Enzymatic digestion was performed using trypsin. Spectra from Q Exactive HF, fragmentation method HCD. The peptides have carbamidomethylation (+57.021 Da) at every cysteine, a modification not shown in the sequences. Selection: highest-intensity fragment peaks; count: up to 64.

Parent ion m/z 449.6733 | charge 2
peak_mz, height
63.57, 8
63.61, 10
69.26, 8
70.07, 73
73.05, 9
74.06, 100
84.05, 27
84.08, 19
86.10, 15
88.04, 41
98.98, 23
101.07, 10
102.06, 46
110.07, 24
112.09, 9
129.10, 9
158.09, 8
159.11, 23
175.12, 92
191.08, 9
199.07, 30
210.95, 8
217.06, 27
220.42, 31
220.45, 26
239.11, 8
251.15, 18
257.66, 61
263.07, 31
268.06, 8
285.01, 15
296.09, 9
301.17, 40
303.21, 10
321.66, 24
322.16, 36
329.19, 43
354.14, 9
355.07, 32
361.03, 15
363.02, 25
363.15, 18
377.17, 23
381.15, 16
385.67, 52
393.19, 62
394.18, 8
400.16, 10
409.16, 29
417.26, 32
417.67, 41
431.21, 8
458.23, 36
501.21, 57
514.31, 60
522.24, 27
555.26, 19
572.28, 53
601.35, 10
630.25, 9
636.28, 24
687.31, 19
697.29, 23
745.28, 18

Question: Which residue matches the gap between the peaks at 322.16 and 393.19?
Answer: The distance between the peaks is 71.03, which fits the residue mass of alanine (A), 71.04.

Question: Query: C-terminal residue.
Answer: Arginine (R).

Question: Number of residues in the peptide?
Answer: 7 amino acid residues.

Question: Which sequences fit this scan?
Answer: M(ox)DNEAM(ox)R, high, 99%

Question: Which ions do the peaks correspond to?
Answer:
imm E-18 84.05
imm D 88.04
imm E 102.06
imm R-17 112.09
y1-17 158.09
y1 175.12
b2-64 199.07
b2 263.07
y2 322.16
y3-64 329.19
y3 393.19
parent-64(2+) 417.67
y4-64 458.23
y4 522.24
y5-64 572.28
y5 636.28
y6-64 687.31